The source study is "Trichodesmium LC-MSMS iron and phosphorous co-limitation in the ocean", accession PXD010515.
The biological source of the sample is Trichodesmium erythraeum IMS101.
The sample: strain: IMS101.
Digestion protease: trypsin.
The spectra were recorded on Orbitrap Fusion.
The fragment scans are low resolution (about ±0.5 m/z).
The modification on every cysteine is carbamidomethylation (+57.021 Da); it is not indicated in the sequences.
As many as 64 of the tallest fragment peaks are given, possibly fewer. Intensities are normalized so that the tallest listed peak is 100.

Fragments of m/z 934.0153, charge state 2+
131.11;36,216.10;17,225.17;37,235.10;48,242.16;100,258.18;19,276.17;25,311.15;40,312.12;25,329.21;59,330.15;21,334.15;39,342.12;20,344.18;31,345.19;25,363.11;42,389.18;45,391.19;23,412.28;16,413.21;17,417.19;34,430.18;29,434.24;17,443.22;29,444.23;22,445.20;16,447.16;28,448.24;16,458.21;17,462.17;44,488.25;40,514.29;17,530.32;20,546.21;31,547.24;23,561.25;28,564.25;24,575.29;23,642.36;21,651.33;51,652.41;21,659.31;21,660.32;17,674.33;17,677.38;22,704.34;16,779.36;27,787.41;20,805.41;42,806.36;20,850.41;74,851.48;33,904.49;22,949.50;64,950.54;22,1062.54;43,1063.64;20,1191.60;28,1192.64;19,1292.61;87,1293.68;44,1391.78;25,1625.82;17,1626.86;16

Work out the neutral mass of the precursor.
A neutral mass of 1866.016 Da follows from (m/z − 1.00728) × 2.

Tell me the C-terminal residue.
Lysine, written K.

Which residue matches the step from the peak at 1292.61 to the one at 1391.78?
Peak-to-peak difference 99.17; matches valine (V), residue mass 99.07.

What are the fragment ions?
ion	m/z
b2-NH3	225.17
b2	242.16
y2-H2O	258.18
y2	276.17
b3-H2O	311.15
b3	329.21
y3	389.18
b4-H2O	458.21
y4	488.25
b5	575.29
y5	651.33
y5 M+1	652.41
b6-NH3	659.31
y6	779.36
b7-H2O	787.41
b7	805.41
b7 M+1	806.36
y7	850.41
y7 M+1	851.48
y8	949.50
y8 M+1	950.54
y9	1062.54
y9 M+1	1063.64
y10	1191.60
y10 M+1	1192.64
y11	1292.61
y11 M+1	1293.68
y12	1391.78
y14	1625.82
y14 M+1	1626.86

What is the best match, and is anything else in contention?
LQSFVTEIVAQYVIEK (almost certain, 99%)

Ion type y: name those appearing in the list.
y2, y3, y4, y5, y6, y7, y8, y9, y10, y11, y12 and y14.

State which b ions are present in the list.
b2, b3, b5 and b7.

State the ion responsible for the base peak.
mz=242.16; ion=b2; description=the first 2 residues (LQ), charge 1+

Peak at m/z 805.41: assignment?
At m/z 805.41 the ion is b7, which denotes the first 7 residues (LQSFVTE), charge 1+.